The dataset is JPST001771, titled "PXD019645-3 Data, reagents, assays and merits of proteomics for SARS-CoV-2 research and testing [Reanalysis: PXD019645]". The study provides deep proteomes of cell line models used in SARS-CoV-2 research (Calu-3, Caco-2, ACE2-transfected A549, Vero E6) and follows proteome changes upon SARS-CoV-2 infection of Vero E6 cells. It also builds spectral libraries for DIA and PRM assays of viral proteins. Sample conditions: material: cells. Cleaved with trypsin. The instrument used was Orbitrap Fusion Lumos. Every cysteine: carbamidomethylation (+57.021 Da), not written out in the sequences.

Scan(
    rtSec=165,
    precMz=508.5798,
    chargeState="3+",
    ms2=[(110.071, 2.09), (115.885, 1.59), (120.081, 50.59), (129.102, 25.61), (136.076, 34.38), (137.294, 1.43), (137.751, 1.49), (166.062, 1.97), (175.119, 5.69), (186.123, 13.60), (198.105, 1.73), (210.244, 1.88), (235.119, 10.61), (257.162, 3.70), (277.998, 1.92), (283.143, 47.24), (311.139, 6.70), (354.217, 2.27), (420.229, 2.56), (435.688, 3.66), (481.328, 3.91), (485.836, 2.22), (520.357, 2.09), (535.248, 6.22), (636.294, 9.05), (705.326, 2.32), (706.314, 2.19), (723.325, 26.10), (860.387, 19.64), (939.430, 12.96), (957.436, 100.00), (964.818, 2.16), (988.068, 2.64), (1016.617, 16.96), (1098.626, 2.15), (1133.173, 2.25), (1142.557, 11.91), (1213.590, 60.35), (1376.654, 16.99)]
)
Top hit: FYAGKPHSTGSSER (confidence 0.99)
Theoretical neutral mass: 1522.7165 Da
Matched intensity: 84%
Fragment ions: y9 957.436, y12 1213.590, F immonium 120.081, a2 283.143, Y immonium 136.076, y7 723.325, y8 860.387, y13 1376.654, int GK 186.123, y9-H2O 939.430, y11 1142.557, int PH 235.119, y6 636.294, b2 311.139, y5 535.248, y1 175.119, int AGK 257.162, H immonium 110.071